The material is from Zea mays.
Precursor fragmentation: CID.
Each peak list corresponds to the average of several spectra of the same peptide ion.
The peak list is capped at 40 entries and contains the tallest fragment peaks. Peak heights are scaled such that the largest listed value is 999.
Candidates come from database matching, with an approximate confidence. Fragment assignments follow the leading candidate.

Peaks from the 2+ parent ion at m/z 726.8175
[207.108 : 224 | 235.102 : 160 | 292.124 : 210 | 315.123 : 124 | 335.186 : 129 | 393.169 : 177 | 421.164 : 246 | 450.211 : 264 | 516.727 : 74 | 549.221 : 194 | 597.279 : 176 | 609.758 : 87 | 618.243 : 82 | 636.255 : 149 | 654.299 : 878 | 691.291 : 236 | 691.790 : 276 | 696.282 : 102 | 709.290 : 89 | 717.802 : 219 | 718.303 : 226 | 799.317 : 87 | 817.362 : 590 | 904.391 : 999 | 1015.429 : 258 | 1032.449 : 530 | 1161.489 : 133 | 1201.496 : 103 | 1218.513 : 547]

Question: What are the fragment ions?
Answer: y3 +TSK (335.186) | y4 +D (450.211) | y5 +F (597.279) | y6 +G (654.299) | y7 +Y (817.362) | y8 +S (904.391) | y9 +Q (1032.449) | y9(2+) (516.727) | y10 +E (1161.489) | y11 +G (1218.513) | y11(2+) (609.758) | y12(2+) +Y (691.291) | b2 +AY (235.102) | b3 +G (292.124) | b4 +E (421.164) | b5 +Q (549.221) | b6 +S (636.255) | b7 +Y (799.317) | y9-17 (1015.429) | b6-18 (618.243) | a2 (207.108) | a4 (393.169) | parent-18(2+) (717.802) | parent-17(2+) (718.303) | GEQ internal (315.123) | y12(2+)+i (691.790)

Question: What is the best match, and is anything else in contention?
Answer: AYGEQSYGFDTSK
Probability correct: 0.99

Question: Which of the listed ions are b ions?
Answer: b2, b3, b4, b5, b6 and b7.

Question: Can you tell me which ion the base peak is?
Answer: Peak m/z 904.391 -> y8: the last 8 residues (SYGFDTSK), charge 1+.

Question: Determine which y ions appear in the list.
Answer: y3, y4, y5, y6, y7, y8, y9, y10, y11 and y12.